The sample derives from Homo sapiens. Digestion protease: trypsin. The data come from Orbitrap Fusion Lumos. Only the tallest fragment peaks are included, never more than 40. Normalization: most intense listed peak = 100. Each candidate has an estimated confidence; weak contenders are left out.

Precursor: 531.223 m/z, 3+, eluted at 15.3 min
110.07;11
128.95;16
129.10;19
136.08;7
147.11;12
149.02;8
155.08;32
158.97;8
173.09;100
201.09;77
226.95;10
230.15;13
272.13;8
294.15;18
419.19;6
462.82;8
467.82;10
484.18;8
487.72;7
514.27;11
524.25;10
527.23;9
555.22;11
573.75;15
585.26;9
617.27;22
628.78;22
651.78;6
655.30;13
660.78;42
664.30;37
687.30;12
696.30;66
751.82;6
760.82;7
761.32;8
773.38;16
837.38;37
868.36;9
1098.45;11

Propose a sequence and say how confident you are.
1. AEASSGDHPTDTEM[Oxidation]K	99%

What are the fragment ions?
110.07 (H immonium), 129.10 (y1-H2O+), 147.11 (y1+), 173.09 (a2+), 201.09 (b2+), 230.15 (y2-CH4SO+), 272.13 (b3+), 294.15 (y2+), 419.19 (y7++), 487.72 (y8++), 524.25 (y4+), 573.75 (y10++), 585.26 (y11-CH4SO++), 617.27 (y11++), 628.78 (y12-CH4SO++), 651.78 (y12-H2O++), 660.78 (y12++), 664.30 (y13-CH4SO++), 687.30 (y13-H2O++), 696.30 (y13++), 751.82 (y14-H2O++), 760.82 (y14++), 761.32 (y14++ iso1), 773.38 (y7-CH4SO+), 837.38 (y7+)

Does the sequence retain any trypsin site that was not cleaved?
No, none.

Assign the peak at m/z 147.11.
m/z 147.11 is y1+: the last residue (K), charge 1+.

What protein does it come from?
Peptidyl-prolyl cis-trans isomerase FKBP4 (FKBP4, Q02790), residues 427 to 441.

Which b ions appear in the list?
b2 and b3.